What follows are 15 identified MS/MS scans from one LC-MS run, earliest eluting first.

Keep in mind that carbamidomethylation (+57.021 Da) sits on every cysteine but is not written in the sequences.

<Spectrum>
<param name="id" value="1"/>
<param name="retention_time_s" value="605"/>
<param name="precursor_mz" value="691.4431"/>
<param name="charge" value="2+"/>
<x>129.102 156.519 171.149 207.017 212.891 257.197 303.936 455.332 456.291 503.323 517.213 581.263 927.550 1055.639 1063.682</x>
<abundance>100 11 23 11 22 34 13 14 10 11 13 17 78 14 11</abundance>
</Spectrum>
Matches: {"VVKKPVVEKVEK": 0.90}
Modifications: none
Ions assigned: 129.102: y1-H2O, 927.550: y8, 171.149: a2, 1055.639: y9, 455.332: b4, 503.323: y4

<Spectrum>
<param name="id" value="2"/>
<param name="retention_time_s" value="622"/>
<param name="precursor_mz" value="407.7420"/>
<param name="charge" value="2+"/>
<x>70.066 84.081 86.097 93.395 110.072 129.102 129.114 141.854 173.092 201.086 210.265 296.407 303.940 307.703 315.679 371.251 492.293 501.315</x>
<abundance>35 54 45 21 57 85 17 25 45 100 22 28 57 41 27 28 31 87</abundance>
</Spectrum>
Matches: {"AELPTKR": 0.85}
Modifications: none
Ions assigned: 201.086: b2, 501.315: y4, 84.081: immonium K-NH3, 86.097: immonium L/I, 173.092: a2, 307.703: y5++, 70.066: immonium P, 129.114: immonium R

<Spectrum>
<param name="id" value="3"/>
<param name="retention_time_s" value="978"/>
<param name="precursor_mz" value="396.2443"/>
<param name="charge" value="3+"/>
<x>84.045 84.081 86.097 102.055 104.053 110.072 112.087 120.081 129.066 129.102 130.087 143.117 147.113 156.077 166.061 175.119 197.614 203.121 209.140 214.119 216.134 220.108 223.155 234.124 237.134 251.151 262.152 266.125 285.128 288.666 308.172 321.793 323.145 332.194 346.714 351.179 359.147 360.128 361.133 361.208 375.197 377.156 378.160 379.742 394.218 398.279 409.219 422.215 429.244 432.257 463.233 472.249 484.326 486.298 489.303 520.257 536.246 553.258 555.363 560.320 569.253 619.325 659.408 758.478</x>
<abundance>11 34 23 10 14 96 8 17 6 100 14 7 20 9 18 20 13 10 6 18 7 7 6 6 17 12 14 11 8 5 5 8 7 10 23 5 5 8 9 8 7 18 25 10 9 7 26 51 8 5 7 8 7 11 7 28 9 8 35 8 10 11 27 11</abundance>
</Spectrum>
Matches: {"SKGGVVGIKVDK": 0.90}
Modifications: none
Ions assigned: 129.102: y1-H2O, 84.081: immonium K-NH3, 659.408: y6, 86.097: immonium L/I, 147.113: y1, 130.087: y1-NH3, 486.298: y10++, 758.478: y7, 379.742: y7++, 361.208: y3, 429.244: b5, 216.134: b2, 489.303: y4

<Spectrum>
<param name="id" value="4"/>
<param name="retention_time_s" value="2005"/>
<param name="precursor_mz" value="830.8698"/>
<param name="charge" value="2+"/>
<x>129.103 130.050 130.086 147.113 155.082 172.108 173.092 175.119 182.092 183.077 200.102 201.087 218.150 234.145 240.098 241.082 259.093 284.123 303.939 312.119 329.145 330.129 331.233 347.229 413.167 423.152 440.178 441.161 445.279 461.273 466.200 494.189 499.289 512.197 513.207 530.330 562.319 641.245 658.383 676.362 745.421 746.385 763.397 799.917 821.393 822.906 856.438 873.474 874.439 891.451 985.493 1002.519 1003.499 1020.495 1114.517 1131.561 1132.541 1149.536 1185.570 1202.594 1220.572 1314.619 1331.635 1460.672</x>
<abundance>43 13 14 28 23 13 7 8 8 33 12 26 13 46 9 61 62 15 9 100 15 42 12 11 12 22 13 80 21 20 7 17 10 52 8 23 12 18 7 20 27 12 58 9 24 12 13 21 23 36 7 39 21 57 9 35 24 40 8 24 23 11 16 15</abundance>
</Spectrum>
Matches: {"(-17.03)-QAEEAEEQSNTNLSK": 0.99}
Modifications: cyclisation to pyroglutamate on the N-terminus
Ions assigned: 312.119: b3, 441.161: b4, 259.093: int. EE, 241.082: int. EE-H2O, 763.397: y7, 1020.495: y9, 512.197: b5, 234.145: y2, 129.103: y1-H2O, 330.129: int. AEE, 1149.536: y10, 891.451: y8, 183.077: b2, 147.113: y1, 201.087: int. AE, 1220.572: y11, 155.082: a2, 423.152: b4-H2O, 676.362: y6, 461.273: y4, 641.245: b6, 494.189: b5-H2O, 284.123: a3, 130.086: y1-NH3, 413.167: a4, 562.319: y5, 347.229: y3, 173.092: int. AE-CO

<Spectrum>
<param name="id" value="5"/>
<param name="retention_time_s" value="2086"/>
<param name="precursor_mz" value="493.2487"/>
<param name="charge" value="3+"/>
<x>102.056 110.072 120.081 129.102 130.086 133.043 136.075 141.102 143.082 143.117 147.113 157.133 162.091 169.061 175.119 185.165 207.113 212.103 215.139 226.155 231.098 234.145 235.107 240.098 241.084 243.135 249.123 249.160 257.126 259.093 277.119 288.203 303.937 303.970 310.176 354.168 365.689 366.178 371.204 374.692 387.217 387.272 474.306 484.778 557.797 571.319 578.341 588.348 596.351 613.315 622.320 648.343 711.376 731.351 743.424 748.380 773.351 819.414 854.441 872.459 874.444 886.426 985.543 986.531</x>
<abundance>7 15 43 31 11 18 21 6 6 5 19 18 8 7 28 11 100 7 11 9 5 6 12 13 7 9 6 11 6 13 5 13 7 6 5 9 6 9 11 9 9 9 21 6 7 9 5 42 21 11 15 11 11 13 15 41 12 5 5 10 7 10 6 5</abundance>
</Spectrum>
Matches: {"SFEELEFPKHSK": 0.99}
Modifications: none
Ions assigned: 207.113: a2, 120.081: immonium F, 129.102: y1-H2O, 596.351: y5, 147.113: y1, 743.424: y6, 110.072: immonium H, 622.320: y10++, 235.107: b2, 613.315: y10-H2O++, 130.086: y1-NH3, 371.204: y3, 872.459: y7, 557.797: y9++, 102.056: immonium E, 234.145: y2, 985.543: y8, 854.441: y7-H2O, 578.341: y5-H2O

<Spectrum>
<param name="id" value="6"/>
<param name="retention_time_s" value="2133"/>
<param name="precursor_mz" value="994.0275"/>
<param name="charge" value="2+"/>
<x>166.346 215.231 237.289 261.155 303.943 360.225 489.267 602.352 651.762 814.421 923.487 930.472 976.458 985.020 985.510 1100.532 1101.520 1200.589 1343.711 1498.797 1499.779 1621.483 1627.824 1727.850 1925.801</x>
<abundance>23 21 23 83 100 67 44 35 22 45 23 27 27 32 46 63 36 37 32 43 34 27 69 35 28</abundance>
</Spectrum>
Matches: {"ATLKDDRGQDVSVLEVGGK": 0.90}
Modifications: none
Ions assigned: 261.155: y3, 1627.824: b15, 360.225: y4, 1100.532: b10, 985.510: b9, 814.421: b15++, 489.267: y5, 1498.797: b14, 602.352: y6, 1343.711: y13, 985.020: p-H2O++

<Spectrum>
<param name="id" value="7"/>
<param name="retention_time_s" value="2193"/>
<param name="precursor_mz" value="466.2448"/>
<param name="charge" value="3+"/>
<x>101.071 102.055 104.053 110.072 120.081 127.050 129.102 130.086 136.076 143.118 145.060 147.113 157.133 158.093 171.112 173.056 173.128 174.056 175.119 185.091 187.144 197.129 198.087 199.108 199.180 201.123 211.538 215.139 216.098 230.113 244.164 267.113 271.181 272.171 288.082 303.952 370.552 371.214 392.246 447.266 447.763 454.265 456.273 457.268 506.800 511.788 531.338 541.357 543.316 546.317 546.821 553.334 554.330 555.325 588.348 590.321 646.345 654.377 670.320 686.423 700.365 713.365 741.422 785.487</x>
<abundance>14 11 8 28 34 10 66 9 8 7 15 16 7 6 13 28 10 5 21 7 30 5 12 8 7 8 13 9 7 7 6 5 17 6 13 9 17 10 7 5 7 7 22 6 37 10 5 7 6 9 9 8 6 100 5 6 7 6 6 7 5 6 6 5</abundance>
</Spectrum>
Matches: {"DGDPTQIELRPR": 0.99}
Modifications: none
Ions assigned: 555.325: y9++, 506.800: y8++, 173.056: b2, 456.273: y7++, 175.119: y1, 271.181: y4++, 370.552: y9+++, 145.060: a2, 101.071: immonium Q, 288.082: b3, 102.055: immonium E, 546.821: y9-H2O++ 13C, 546.317: y9-H2O++, 392.246: y6++, 541.357: y4, 447.763: y7-NH3++, 158.093: y1-NH3, 272.171: y2, 447.266: y7-H2O++

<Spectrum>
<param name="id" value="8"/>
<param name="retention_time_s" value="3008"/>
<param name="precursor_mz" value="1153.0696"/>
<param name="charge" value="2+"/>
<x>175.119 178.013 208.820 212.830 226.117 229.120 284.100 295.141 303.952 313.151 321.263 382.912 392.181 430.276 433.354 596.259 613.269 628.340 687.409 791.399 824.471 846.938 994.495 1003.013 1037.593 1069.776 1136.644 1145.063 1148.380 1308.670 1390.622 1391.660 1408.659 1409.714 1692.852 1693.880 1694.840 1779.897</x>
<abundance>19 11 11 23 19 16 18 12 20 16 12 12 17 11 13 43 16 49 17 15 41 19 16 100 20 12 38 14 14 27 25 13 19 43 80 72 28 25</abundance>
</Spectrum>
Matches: {"WNPGASPADTGDVNVHSGIIAAR": 0.90}
Modifications: none
Ions assigned: 1003.013: y21++, 1692.852: y17, 824.471: y8, 1136.644: y11, 1779.897: y18, 1037.593: y10, 846.938: y17++, 226.117: int. PGA, 175.119: y1, 284.100: b2-NH3, 687.409: y7, 994.495: y21-NH3++, 613.269: b6, 313.151: int. PGAS, 430.276: y4

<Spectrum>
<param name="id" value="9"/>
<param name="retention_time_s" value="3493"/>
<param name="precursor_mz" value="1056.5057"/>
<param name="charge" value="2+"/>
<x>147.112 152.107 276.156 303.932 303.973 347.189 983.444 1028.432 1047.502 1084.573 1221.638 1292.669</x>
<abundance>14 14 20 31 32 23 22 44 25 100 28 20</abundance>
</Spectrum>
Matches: {"MSAEQCLAHPWLNNLAEK": 0.90}
Modifications: only the fixed ones
Ions assigned: 1084.573: y9, 1028.432: b9, 1221.638: y10, 1047.502: p-H2O++, 347.189: y3, 983.444: b17++, 276.156: y2, 1292.669: y11, 147.112: y1

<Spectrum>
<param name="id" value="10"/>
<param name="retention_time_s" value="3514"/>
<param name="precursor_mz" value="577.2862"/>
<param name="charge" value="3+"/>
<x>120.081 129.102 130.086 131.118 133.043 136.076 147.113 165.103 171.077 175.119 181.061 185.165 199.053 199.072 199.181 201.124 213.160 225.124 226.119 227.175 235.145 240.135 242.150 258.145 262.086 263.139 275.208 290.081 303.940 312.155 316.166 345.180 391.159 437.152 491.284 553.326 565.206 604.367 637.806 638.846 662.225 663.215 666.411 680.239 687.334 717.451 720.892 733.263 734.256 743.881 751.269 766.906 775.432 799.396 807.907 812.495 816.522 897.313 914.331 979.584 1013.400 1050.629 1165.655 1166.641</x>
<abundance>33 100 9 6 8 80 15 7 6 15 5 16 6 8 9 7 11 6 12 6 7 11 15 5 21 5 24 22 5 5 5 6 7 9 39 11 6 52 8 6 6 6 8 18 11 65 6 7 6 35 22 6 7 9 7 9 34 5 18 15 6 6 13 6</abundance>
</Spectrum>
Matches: {"CEFQDAYVLLSEKK": 0.99}
Modifications: only the fixed ones
Ions assigned: 129.102: y1-H2O, 136.076: immonium Y, 717.451: y6, 604.367: y5, 491.284: y4, 816.522: y7, 120.081: immonium F, 275.208: y2, 751.269: b6, 290.081: b2, 262.086: a2, 680.239: b5, 914.331: b7, 185.165: int. VL-CO, 979.584: y8, 147.113: y1, 1165.655: y10, 240.135: int. EK-H2O, 213.160: int. VL, 130.086: y1-NH3, 199.181: int. LL-CO, 437.152: b3, 133.043: a1, 235.145: int. YV-CO, 391.159: int. FQD, 201.124: int. LS, 733.263: b6-H2O, 227.175: int. LL, 663.215: b5-NH3, 734.256: b6-NH3, 720.892: y12++, 565.206: b4, 1013.400: b8, 1050.629: y9, 662.225: b5-H2O, 638.846: y11-NH3++, 345.180: int. SEK, 258.145: int. EK, 263.139: int. YV, 897.313: b7-NH3

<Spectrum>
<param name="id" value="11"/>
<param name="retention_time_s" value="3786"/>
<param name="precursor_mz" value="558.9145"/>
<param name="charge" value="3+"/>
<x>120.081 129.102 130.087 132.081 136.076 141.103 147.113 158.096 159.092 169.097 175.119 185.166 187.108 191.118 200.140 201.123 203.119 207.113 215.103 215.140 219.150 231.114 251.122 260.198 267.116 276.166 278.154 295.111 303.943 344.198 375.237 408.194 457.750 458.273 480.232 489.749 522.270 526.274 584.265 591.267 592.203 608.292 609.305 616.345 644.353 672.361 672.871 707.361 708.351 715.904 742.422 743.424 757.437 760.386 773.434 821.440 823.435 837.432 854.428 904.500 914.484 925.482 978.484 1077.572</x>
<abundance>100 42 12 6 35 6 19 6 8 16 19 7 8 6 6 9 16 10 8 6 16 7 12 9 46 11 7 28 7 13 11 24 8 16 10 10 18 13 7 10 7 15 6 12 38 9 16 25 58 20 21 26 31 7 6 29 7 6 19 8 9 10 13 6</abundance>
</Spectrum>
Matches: {"SCTNESAAFVQAMMK": 0.99}
Modifications: only the fixed ones
Ions assigned: 120.081: immonium F, 129.102: y1-H2O, 707.361: y6, 147.113: y1, 854.428: y7, 608.292: y5, 130.087: y1-NH3, 591.267: y5-NH3, 480.232: y4, 278.154: y2, 592.203: b5
Looks chimeric with: M(+15.99)FLWM(+15.99)VTR, 2+, precursor 558.27. Ions: 175.119: y1, 276.166: y2, 295.111: b2, 375.237: y3, 408.194: b3, 522.270: y4, 708.351: y5, 821.440: y6

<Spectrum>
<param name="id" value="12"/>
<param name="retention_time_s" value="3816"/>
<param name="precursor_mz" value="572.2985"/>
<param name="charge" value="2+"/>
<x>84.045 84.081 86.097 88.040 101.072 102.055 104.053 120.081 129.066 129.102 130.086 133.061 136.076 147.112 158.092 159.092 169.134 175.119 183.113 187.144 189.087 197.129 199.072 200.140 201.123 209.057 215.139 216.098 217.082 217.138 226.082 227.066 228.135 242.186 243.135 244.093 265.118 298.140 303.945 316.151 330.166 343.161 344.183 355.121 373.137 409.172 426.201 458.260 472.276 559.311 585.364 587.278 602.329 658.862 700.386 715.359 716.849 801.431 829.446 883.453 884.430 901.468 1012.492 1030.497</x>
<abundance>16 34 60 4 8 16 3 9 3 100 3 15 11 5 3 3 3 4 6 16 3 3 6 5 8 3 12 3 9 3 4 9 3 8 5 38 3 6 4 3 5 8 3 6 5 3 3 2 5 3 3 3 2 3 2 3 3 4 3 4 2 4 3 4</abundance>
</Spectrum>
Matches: {"VQSEDLLDPK": 0.98}
Modifications: none
Ions assigned: 129.102: y1-H2O, 86.097: immonium L/I, 84.081: immonium K-NH3, 84.045: immonium E-H2O, 102.055: immonium E, 101.072: immonium Q, 298.140: b3-NH3, 147.112: y1, 472.276: y4, 200.140: a2, 88.040: immonium D, 228.135: b2, 130.086: y1-NH3, 585.364: y5, 426.201: b4-H2O, 829.446: y7, 700.386: y6

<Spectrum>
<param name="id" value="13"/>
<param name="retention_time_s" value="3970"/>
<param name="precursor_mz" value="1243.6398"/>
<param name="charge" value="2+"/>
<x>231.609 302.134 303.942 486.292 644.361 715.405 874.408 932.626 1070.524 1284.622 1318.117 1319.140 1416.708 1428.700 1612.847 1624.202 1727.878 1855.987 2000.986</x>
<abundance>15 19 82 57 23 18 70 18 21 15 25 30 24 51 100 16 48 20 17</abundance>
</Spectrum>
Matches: {"SVDVTEKDPVTLECVVAGTPELK": 0.90}
Modifications: only the fixed ones
Ions assigned: 1612.847: y15, 874.408: b8, 486.292: y4, 1727.878: y16, 644.361: y6, 1070.524: b10, 1855.987: y17, 302.134: b3, 715.405: y7, 2000.986: b19

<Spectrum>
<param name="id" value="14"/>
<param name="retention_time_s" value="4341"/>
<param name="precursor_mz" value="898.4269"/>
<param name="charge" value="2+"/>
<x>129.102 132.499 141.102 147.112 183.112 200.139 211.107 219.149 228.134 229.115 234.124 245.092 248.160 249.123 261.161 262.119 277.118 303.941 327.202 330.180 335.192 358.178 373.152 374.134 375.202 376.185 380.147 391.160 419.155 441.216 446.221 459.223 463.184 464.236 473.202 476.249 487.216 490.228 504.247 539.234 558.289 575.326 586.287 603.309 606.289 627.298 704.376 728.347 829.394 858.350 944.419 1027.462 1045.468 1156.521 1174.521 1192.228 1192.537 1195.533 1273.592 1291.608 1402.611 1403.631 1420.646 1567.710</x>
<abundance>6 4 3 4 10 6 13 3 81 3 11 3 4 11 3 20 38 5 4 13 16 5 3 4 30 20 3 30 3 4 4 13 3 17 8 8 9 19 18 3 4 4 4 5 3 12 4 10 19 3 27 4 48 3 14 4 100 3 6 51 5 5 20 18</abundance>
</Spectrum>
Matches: {"INFEVFTDTTYESTK selected as M+1": 0.90}
Modifications: none
Ions assigned: 1192.537: y10, 228.134: b2, 1291.608: y11, 1045.468: y9, 277.118: int. FE, 375.202: b3, 391.160: int. NFE, 944.419: y8, 1420.646: y12, 262.119: int. NF, 376.185: int. FEV, 490.228: int. NFEV, 829.394: y7, 504.247: b4, 1567.710: y13, 464.236: y4, 335.192: y3, 1174.521: y10-H2O, 211.107: b2-NH3, 627.298: y5, 249.123: int. FT, 234.124: int. NF-CO, 728.347: y6, 487.216: b4-NH3, 476.249: a4, 1273.592: y11-H2O, 200.139: a2, 129.102: y1-H2O, 603.309: b5, 358.178: b3-NH3, 1403.631: y12-NH3, 147.112: y1, 1027.462: y9-H2O, 586.287: b5-NH3, 248.160: y2, 446.221: y4-H2O, 380.147: int. YES, 373.152: int. NFE-H2O

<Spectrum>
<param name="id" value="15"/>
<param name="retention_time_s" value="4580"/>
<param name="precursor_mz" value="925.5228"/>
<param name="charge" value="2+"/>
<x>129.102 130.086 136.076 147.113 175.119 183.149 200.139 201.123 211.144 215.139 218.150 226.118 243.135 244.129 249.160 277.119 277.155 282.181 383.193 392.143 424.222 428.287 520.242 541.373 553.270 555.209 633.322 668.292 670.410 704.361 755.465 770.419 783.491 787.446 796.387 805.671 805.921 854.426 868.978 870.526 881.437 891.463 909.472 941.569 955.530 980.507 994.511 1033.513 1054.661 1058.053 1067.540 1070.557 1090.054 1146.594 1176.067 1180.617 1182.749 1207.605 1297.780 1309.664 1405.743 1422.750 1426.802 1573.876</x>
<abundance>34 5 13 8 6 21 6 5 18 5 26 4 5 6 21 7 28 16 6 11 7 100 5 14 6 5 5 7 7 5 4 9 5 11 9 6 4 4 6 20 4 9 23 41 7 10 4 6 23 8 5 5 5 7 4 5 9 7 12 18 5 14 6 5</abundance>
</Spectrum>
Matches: {"IYFEDKIASLEIPLAK": 0.99}
Modifications: none
Ions assigned: 428.287: y4, 941.569: y9, 129.102: y1-H2O, 277.155: b2, 218.150: y2, 909.472: b7, 1054.661: y10, 183.149: int. IP-CO, 249.160: a2, 870.526: y8, 1309.664: b11, 211.144: int. IP, 282.181: int. PLA, 1422.750: b12, 541.373: y5, 136.076: immonium Y, 1297.780: y12, 787.446: y14++, 392.143: int. FED, 980.507: b8, 796.387: b6, 891.463: b7-H2O, 1182.749: y11, 147.113: y1, 670.410: y6, 668.292: b5, 277.119: int. FE, 424.222: b3, 244.129: int. DK, 868.978: y15++, 200.139: y2-H2O, 553.270: b4, 1426.802: y13, 130.086: y1-NH3, 1067.540: b9, 1573.876: y14, 520.242: int. FEDK, 555.209: int. YFED, 783.491: y7, 1180.617: b10, 201.123: y2-NH3, 243.135: int. LE, 215.139: int. LE-CO, 1405.743: b12-NH3

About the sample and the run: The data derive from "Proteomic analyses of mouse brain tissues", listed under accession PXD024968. The sample material stems from Mus musculus. The study examines brain proteome changes in a creatine transporter (Slc6a8) knockout mouse model of creatine transporter deficiency and the effect of intranasal dodecyl creatine ester treatment. Label-free proteomics was done on cortex, hippocampus, cerebellum, brain stem and muscle from wild-type, vehicle-treated knockout and treated knockout mice (8 per group). This run set holds vehicle-treated knockout and wild-type mice. Digested with trypsin. The mass spectrometer used was Q Exactive HF, with HCD as the fragmentation method.